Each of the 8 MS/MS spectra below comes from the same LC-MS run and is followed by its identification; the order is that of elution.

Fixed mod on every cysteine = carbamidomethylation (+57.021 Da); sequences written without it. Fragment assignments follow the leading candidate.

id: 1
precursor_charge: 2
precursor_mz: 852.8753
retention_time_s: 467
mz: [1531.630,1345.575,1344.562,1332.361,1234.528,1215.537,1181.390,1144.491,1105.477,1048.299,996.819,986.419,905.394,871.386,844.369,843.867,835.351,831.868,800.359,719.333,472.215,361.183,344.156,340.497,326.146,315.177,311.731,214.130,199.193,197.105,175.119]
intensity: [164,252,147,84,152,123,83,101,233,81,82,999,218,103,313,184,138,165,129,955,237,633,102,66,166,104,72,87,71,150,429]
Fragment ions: 175.119 [y1 +R], 361.183 [y3 +GE], 719.333 [y7], 905.394 [y9 +AD], 1105.477 [y11 +AE], 214.130 [b2 +GR], 472.215 [b4 +EE], 800.359 [b7 +QAE], 871.386 [b8 +A], 986.419 [b9 +D], 1144.491 [b11 +GT], 1344.562 [b13 +AE], 344.156 [y3-NH3], 197.105 [b2-NH3], 326.146 [b3-NH3], 315.177 [a3], 843.867 [precursor-H2O++], 844.369 [precursor-NH3++]
Putative peptide: GREEQAEADGTAEGER
Confidence: very high, 99%
Elemental formula: C65H105N23O31
Theoretical neutral mass: 1703.7347 Da
Backbone bonds with an ion: 9 of 15
Order taken from the database: G1-R2, A6-E7, G10-T11, A12-E13, G14-E15

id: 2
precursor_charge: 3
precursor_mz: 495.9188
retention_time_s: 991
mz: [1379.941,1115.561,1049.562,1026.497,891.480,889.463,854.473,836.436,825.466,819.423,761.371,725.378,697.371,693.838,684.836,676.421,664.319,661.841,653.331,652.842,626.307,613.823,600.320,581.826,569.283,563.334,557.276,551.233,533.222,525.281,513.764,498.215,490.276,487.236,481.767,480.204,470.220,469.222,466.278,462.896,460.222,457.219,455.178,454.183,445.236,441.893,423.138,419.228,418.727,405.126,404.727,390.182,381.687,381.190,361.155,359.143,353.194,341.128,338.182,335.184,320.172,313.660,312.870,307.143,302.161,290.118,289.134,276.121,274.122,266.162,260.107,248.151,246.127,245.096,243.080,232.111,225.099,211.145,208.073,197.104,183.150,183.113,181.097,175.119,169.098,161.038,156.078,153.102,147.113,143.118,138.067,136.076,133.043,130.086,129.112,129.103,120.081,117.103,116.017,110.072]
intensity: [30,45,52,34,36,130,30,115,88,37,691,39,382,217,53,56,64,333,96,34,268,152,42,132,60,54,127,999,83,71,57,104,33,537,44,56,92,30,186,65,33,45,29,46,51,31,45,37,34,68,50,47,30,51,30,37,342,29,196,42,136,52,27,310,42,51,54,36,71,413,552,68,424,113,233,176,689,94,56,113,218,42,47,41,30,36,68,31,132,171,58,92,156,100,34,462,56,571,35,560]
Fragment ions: 147.113 [y1 +K], 307.143 [y2 +C], 454.183 [y3 +M[Oxidation]], 551.233 [y4 +P], 276.121 [y4++], 664.319 [y5 +L], 761.371 [y6 +P], 381.190 [y6++], 889.463 [y7 +K], 445.236 [y7++], 513.764 [y8++ +H], 557.276 [y9++ +S], 613.823 [y10++ +I], 693.838 [y11++ +C], 462.896 [y11+++], 260.107 [b2 +VC], 460.222 [b4 +IS], 725.378 [b6 +HK], 129.103 [y1-H2O], 130.086 [y1-NH3], 289.134 [y2-H2O], 290.118 [y2-NH3], 390.182 [y3-CH4SO], 487.236 [y4-CH4SO], 533.222 [y4-H2O], 600.320 [y5-CH4SO], 697.371 [y6-CH4SO], 825.466 [y7-CH4SO], 481.767 [y8-CH4SO++], 1049.562 [y9-CH4SO], 525.281 [y9-CH4SO++], 581.826 [y10-CH4SO++], 661.841 [y11-CH4SO++], 684.836 [y11-H2O++], 232.111 [a2], 320.172 [int(ISH-H2O)], 335.184 [int(SHK-H2O)], 338.182 [int(ISH)], 353.194 [int(SHK)], 361.155 [int(CIS)], 405.126 [int(PM[Oxidation]C)], 466.278 [int(ISHK)], 498.215 [int(CISH)], 110.072 [imm(H)], 133.043 [imm(C(cam))]
Putative peptide: VCISHKPLPM[Oxidation]CK
Confidence: very high, 99%
Elemental formula: C63H108N18O17S3
Theoretical neutral mass: 1484.7302 Da
Backbone bonds with an ion: 11 of 11
Order taken from the database: none

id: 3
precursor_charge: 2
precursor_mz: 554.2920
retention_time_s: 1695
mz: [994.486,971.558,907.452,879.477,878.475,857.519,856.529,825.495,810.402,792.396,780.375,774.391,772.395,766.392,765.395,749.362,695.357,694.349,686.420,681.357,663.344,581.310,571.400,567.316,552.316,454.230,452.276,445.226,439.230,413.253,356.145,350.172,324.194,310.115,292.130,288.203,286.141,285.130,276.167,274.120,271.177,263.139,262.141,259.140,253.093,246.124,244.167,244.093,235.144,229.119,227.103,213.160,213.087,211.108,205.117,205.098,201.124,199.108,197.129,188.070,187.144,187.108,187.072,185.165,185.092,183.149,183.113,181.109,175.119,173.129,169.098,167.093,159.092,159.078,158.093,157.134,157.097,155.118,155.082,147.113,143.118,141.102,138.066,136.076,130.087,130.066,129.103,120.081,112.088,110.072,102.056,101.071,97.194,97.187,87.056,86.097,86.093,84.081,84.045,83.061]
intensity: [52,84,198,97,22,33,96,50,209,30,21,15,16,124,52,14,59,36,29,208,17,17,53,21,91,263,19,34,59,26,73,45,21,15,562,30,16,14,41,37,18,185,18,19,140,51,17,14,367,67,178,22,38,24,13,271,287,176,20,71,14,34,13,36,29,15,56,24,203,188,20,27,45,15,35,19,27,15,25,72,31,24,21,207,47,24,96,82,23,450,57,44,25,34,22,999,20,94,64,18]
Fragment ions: 175.119 [y1 +R], 276.167 [y2 +T], 439.230 [y3 +Y], 552.316 [y4 +L], 681.357 [y5 +E], 810.402 [y6 +E], 907.452 [y7 +P], 454.230 [y7++], 994.486 [y8 +S], 201.124 [b2 +IS], 158.093 [y1-NH3], 259.140 [y2-NH3], 663.344 [y5-H2O], 792.396 [y6-H2O], 445.226 [y7-H2O++], 183.113 [b2-H2O], 173.129 [a2], 356.145 [int(PEE)], 84.045 [imm(E-H2O)], 86.097 [imm(L/I)], 102.056 [imm(E)], 112.088 [imm(R-NH3)], 136.076 [imm(Y)]
Putative peptide: ISPEELYTR
Confidence: very high, 99%
Elemental formula: C49H78N12O17
Theoretical neutral mass: 1106.5608 Da
Backbone bonds with an ion: 8 of 8
Order taken from the database: none

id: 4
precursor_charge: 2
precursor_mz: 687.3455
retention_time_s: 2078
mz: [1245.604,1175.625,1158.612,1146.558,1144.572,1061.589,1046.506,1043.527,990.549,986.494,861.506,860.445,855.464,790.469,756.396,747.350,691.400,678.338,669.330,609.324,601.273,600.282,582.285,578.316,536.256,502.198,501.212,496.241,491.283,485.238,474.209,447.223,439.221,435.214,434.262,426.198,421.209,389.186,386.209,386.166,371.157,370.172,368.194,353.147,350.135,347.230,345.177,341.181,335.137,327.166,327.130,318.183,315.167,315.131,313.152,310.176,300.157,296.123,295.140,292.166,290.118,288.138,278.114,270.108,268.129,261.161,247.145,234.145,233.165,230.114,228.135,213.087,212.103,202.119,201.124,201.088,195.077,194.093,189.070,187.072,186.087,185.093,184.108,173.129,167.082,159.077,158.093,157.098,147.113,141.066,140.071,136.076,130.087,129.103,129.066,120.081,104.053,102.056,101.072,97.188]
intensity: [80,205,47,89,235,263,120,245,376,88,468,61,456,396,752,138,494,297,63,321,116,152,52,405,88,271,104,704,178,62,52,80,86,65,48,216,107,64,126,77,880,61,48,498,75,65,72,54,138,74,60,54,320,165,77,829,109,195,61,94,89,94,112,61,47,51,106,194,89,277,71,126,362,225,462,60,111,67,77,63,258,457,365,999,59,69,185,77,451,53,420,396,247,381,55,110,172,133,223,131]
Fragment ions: 147.113 [y1 +K], 310.176 [y2 +Y], 439.221 [y3 +E], 496.241 [y4 +G], 609.324 [y5 +I], 756.396 [y6 +F], 855.464 [y7 +V], 986.494 [y8 +M], 1043.527 [y9 +G], 1144.572 [y10 +T], 230.114 [b2 +QT], 129.103 [y1-H2O], 130.087 [y1-NH3], 292.166 [y2-H2O], 421.209 [y3-H2O], 485.238 [y8-NH3++], 212.103 [b2-H2O], 213.087 [b2-NH3], 313.152 [b3-H2O], 370.172 [b4-H2O], 371.157 [b4-NH3], 501.212 [b5-H2O], 502.198 [b5-NH3], 600.282 [b6-H2O], 601.273 [b6-NH3], 747.350 [b7-H2O], 860.445 [b8-H2O], 1046.506 [b10-H2O], 101.072 [a1], 202.119 [a2], 678.338 [precursor-H2O++], 141.066 [int(TG-H2O)], 159.077 [int(TG)], 187.072 [int(GE)], 189.070 [int(GM)], 233.165 [int(FI-CO)], 247.145 [int(VF)], 261.161 [int(FI)], 288.138 [int(GMV)], 290.118 [int(TGM)], 300.157 [int(IGE)], 318.183 [int(FIG)], 350.135 [int(GEY)], 389.186 [int(TGMV)], 447.223 [int(FIGE)], 102.056 [imm(E)], 104.053 [imm(M)], 120.081 [imm(F)], 136.076 [imm(Y)]
Putative peptide: QTTGMVFIGEYK
Confidence: very high, 99%
Elemental formula: C62H96N14O19S
Theoretical neutral mass: 1372.6697 Da
Backbone bonds with an ion: 10 of 11
Order taken from the database: Q1-T2

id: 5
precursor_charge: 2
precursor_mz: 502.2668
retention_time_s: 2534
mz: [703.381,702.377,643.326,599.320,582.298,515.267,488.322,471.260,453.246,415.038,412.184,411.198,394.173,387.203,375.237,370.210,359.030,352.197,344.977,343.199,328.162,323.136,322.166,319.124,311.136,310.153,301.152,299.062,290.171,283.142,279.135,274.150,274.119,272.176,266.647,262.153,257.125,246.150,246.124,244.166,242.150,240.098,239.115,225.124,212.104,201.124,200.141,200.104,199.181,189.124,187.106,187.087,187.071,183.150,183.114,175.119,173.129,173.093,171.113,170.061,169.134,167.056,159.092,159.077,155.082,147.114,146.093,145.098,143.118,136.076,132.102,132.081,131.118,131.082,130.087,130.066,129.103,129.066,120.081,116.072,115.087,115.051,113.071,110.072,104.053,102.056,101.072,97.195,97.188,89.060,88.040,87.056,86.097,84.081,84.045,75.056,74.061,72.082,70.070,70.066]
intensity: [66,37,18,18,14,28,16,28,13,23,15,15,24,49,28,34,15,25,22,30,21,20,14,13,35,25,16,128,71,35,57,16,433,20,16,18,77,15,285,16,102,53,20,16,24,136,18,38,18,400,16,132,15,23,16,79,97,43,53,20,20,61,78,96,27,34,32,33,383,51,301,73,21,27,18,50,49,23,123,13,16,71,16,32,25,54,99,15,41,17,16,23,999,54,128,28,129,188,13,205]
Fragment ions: 132.102 [y1 +I], 189.124 [y2 +G], 290.171 [y3 +T], 274.119 [b2 +SW], 387.203 [b3 +I], 515.267 [b4 +Q], 643.326 [b5 +Q], 171.113 [y2-H2O], 343.199 [y4-H2O], 471.260 [y5-H2O], 599.320 [y6-H2O], 246.124 [a2], 283.142 [int(QAT-H2O)], 301.152 [int(QAT)], 328.162 [int(QQA)], 370.210 [int(IQQ)], 74.061 [imm(T)], 84.045 [imm(Q-NH3)], 86.097 [imm(L/I)], 101.072 [imm(Q)], 159.092 [imm(W)]
Putative peptide: SWIQQATGI
Confidence: very high, 99%
Elemental formula: C45H70N12O14
Theoretical neutral mass: 1002.5134 Da
Backbone bonds with an ion: 7 of 8
Order taken from the database: S1-W2

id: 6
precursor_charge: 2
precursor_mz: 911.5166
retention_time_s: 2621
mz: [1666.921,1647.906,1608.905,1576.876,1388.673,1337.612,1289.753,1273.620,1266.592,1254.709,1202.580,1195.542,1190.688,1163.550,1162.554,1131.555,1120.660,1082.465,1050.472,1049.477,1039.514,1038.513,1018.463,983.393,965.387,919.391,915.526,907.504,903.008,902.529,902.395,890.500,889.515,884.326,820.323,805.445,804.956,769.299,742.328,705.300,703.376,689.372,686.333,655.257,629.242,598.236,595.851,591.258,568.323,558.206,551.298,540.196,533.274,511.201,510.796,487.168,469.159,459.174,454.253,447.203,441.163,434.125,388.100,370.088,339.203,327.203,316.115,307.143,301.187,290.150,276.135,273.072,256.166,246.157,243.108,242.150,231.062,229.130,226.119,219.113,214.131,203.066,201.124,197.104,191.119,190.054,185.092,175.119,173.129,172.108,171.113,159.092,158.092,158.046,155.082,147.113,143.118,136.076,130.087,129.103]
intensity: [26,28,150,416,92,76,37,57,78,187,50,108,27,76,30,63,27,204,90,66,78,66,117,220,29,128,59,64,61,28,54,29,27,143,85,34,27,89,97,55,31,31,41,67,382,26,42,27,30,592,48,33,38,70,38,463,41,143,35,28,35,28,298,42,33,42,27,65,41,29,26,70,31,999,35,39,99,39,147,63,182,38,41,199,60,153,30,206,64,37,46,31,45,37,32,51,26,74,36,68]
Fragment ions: 175.119 [y1 +R], 246.157 [y2 +A], 533.274 [y5 +ATD], 703.376 [y7 +AV], 915.526 [y9 +LV], 1254.709 [y12 +PLE], 1608.905 [y16], 804.956 [y16++], 214.131 [b2 +GR], 568.323 [b6], 907.504 [b9 +PLE], 454.253 [b9++], 510.796 [b10++ +L], 1190.688 [b12 +VA], 595.851 [b12++], 1289.753 [b13 +V], 1576.876 [b16 +ATD], 1647.906 [b17 +A], 158.092 [y1-NH3], 229.130 [y2-NH3], 197.104 [b2-NH3], 551.298 [b6-NH3], 903.008 [precursor-NH3++], 242.150 [int(AVA)]
Putative peptide: GRPSGLPLELVAVATDAR
Confidence: very high, 99%
Elemental formula: C79H136N24O25
Theoretical neutral mass: 1821.0108 Da
Backbone bonds with an ion: 9 of 17
Order taken from the database: G1-R2, P3-L6, P7-E9, A14-D16

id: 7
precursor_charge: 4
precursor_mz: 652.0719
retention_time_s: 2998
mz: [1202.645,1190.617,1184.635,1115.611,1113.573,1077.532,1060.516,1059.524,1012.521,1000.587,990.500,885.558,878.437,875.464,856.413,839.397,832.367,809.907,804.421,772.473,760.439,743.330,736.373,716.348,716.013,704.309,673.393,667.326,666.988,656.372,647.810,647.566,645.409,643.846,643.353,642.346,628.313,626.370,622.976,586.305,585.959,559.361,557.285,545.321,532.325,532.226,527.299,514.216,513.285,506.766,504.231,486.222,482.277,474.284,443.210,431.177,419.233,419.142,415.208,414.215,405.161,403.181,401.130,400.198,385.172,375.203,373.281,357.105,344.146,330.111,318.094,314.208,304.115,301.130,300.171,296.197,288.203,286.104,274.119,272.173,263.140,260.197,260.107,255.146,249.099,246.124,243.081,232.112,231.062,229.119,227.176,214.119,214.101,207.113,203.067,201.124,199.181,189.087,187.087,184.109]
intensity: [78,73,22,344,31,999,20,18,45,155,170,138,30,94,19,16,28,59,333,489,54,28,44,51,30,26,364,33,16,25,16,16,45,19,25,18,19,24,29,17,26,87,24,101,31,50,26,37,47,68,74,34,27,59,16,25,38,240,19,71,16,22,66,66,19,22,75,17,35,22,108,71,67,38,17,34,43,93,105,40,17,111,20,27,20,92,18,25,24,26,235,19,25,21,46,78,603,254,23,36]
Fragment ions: 272.173 [y2 +PR], 532.325 [y4 +LF], 645.409 [y5 +L], 760.439 [y6 +D], 875.464 [y7 +D], 1012.521 [y8 +H], 506.766 [y8++], 1113.573 [y9 +T], 557.285 [y9++], 642.346 [y11++ +GL], 736.373 [y13++ +GM], 809.907 [y14++ +F], 878.437 [y15++ +H], 585.959 [y15+++], 666.988 [y17+++ +DQ], 716.013 [y18+++ +F], 260.107 [b2 +QM], 255.146 [y2-NH3], 243.081 [b2-NH3], 330.111 [b3-NH3], 704.309 [b6-H2O], 832.367 [b7-H2O], 232.112 [a2], 647.566 [precursor-H2O++++], 647.810 [precursor-NH3++++], 667.326 [y17+++ 13C], 716.348 [y18+++ 13C]
Putative peptide: QMSLFDQHFGMGLTHDDLLFPR
Confidence: high, 90%
Elemental formula: C117H173N31O33S2
Theoretical neutral mass: 2604.2253 Da
Backbone bonds with an ion: 14 of 21
Order taken from the database: Q1-M2, S3-L4, D6-Q7, G10-M11, G12-L13, L19-F20, P21-R22
Apparently also in the isolation window: IISWMQAWIR/2 at m/z 652.36, with 227.176 [b2], 288.203 [y2], 314.208 [b3], 474.284 [y3], 545.321 [y4], 804.421 [y6], 990.500 [y7], 1077.532 [y8], 1190.617 [y9]

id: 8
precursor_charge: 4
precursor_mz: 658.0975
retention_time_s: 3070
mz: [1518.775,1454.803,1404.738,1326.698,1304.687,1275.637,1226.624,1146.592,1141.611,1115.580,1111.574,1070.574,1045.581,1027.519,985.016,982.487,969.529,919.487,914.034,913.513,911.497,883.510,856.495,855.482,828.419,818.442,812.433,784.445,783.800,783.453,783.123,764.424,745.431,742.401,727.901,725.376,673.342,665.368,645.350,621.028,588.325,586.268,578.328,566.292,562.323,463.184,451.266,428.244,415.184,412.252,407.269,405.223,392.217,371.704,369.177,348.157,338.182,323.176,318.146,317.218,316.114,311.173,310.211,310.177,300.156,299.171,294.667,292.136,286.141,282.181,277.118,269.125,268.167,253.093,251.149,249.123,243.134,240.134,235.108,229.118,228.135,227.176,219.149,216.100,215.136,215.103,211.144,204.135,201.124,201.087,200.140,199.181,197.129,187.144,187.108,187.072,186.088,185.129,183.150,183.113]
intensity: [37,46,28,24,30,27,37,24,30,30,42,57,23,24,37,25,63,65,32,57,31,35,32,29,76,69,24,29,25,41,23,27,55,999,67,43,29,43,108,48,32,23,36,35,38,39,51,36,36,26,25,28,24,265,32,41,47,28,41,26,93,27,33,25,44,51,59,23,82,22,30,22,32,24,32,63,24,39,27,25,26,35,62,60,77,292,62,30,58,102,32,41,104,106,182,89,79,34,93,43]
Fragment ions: 338.182 [y2 +YR], 451.266 [y3 +L], 588.325 [y4 +H], 294.667 [y4++], 645.350 [y5 +G], 323.176 [y5++], 742.401 [y6 +P], 371.704 [y6++], 855.482 [y7 +I], 428.244 [y7++], 969.529 [y8 +N], 1070.574 [y9 +T], 1141.611 [y10 +A], 1304.687 [y11 +Y], 1518.775 [y13 +DV], 828.419 [y14++ +H], 985.016 [y17++ +SLL], 215.103 [b2 +VD], 286.141 [b3 +A], 415.184 [b4 +E], 1111.574 [b10], 1226.624 [b11 +D], 1146.592 [b21++], 725.376 [y6-NH3], 187.108 [a2], 183.113 [int(SL-H2O)], 183.150 [int(IP-CO)], 187.072 [int(DA)], 199.181 [int(LL-CO)], 200.140 [int(NI-CO)], 201.087 [int(AE)], 201.124 [int(SL)], 211.144 [int(IP)], 216.100 [int(TN)], 227.176 [int(LL)], 228.135 [int(NI)], 235.108 [int(YA)], 249.123 [int(EF-CO)], 251.149 [int(LH)], 253.093 [int(HD)], 268.167 [int(IPG)], 277.118 [int(EF)], 316.114 [int(DAE)], 348.157 [int(AEF)], 405.223 [int(IPGH)], 463.184 [int(DAEF)]
Putative peptide: VDAEFVSLLHDVYATNIPGHLYR
Confidence: very high, 99%
Elemental formula: C121H181N31O35
Theoretical neutral mass: 2628.3336 Da
Backbone bonds with an ion: 17 of 22
Order taken from the database: V1-D2, F5-V6, S7-L9, Y22-R23

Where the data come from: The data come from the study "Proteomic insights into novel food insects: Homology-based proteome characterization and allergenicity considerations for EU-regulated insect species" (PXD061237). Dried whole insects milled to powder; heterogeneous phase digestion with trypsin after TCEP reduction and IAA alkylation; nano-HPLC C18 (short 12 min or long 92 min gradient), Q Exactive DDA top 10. Sample details: material: dried whole insect powder. enzyme=trypsin. Mass spectrometer: Q Exactive HF.